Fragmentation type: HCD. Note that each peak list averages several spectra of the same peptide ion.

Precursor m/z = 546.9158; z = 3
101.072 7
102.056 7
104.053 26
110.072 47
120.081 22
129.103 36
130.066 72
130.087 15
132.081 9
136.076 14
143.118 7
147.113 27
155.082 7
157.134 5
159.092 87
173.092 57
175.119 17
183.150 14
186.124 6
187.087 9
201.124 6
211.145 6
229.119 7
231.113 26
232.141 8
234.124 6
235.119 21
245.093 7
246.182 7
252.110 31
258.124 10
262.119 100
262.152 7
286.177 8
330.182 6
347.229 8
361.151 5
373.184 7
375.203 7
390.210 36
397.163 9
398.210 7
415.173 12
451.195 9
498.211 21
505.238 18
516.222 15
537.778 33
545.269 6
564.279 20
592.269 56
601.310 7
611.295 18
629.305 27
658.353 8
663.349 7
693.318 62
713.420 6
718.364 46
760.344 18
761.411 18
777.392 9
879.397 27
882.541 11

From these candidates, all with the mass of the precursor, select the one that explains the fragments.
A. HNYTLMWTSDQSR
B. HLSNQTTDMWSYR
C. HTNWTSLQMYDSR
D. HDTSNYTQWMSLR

HNYTLMWTSDQSR, labeled A. Matched b and y ions: 12 for A, 2 for B, 2 for C and 1 for D.

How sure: very high, 99%
Matched peaks: 175.119 y1+, 262.152 y2+, 390.210 y3+, 505.238 y4+, 592.269 y5+, 693.318 y6+, 879.397 y7+, 252.110 b2+, 415.173 b3+, 516.222 b4+, 629.305 b5+, 760.344 b6+, 373.184 y3-NH3+, 397.163 b3-H2O+, 498.211 b4-H2O+, 611.295 b5-H2O+, 601.310 a5+, 101.072 Q immonium, 104.053 M immonium, 110.072 H immonium, 136.076 Y immonium, 159.092 W immonium